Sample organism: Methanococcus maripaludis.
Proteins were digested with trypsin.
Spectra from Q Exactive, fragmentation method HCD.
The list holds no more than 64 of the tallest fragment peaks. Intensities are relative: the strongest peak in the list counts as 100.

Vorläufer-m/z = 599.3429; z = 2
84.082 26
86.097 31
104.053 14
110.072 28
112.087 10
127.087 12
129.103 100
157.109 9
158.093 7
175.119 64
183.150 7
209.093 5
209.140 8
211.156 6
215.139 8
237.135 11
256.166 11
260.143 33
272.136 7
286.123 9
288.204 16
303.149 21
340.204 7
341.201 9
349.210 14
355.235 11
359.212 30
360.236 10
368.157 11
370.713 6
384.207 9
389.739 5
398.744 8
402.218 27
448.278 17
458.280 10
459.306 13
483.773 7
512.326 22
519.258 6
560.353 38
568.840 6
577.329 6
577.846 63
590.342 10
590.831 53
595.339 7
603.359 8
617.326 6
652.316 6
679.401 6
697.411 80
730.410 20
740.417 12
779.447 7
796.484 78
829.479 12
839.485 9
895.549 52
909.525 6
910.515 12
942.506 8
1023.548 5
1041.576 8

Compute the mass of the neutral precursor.
First m/z − 1.00728, then × 2: 1196.671 Da.

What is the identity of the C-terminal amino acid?
R (arginine).

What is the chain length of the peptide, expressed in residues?
9 residues.

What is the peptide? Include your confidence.
RVYYTLINR
Match confidence: 99%
Close rivals: none

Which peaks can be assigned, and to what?
y1+ at 175.119; y6+ at 779.447; y7+ at 942.506; y8+ at 1041.576; b7+ at 909.525; y1-H2O+ at 157.109; y1-NH3+ at 158.093; y2-NH3+ at 272.136; b3-NH3+ at 402.218; parent-H2O++ at 590.342; parent-NH3++ at 590.831; immonium L/I at 86.097; immonium R-NH3 at 112.087

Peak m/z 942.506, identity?
The peak at m/z 942.506 is y7+: the last 7 residues (YYTLINR), charge 1+.

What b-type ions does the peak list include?
b7.

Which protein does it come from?
2-phosphoglycerate kinase (pgk2, Q6LXC1), residues 66 to 74.

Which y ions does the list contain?
y1, y6, y7 and y8.